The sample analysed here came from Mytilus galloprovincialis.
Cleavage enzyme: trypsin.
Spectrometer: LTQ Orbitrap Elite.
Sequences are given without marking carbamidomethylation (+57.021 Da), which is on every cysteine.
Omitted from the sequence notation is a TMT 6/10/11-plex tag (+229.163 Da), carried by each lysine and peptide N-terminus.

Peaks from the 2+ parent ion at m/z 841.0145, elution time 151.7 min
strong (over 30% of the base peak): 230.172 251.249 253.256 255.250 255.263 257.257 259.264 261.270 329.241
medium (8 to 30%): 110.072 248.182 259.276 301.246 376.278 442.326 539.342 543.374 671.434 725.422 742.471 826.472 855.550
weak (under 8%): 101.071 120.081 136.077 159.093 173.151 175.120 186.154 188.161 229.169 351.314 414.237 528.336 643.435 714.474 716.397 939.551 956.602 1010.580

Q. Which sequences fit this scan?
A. VLTQAITWYK, confident, 99%

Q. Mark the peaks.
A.
101.071 → immonium Q
136.077 → immonium Y
159.093 → immonium W
230.172 → whole tag
301.246 → a1
329.241 → b1
376.278 → y1
414.237 → int(LTQA)
442.326 → b2
539.342 → y2
543.374 → b3
643.435 → a4
671.434 → b4
714.474 → a5
725.422 → y3
742.471 → b5
826.472 → y4
855.550 → b6
939.551 → y5
956.602 → b7

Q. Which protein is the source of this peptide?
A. Signal recognition particle subunit SRP72 (MGAL_10B050414, A0A8B6EM73), residues 187 to 196.

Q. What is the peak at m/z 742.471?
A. The m/z 742.471 peak is b5, meaning the first 5 residues (VLTQA), charge 1+.

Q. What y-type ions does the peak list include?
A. y1, y2, y3, y4 and y5.

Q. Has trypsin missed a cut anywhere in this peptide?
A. Zero missed sites.